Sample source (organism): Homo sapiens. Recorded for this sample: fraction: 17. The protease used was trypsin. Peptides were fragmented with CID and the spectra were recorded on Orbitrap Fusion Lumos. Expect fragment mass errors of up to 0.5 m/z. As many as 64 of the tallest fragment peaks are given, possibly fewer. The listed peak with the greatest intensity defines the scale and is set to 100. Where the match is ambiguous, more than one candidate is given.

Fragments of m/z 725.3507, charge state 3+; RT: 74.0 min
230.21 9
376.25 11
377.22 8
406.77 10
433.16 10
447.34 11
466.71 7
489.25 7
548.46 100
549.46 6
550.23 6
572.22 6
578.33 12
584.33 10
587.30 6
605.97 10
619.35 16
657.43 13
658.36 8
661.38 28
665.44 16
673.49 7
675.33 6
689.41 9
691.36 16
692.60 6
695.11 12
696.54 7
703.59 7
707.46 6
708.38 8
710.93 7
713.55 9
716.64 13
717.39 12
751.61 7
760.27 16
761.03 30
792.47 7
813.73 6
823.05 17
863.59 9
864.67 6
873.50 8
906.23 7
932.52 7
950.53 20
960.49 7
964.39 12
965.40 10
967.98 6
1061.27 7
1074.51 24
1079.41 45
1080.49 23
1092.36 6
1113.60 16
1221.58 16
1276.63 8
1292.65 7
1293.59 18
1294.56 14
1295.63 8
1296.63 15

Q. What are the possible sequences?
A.
* [TMT6plex]-C[Carbamidomethyl]WESGDDPWVEHAK[TMT6plex] (prob. 0.99)

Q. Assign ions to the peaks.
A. 376.25 y1, 447.34 y2, 584.33 y3, 713.55 y4, 406.77 y5^2, 548.46 y7^2, 605.97 y8^2, 792.47 b4, 964.39 b6, 1079.41 b7, 1080.49 b7 iso1

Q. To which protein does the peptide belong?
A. Baculoviral IAP repeat-containing protein 2 (BIRC2, Q13490), residues 315 to 328.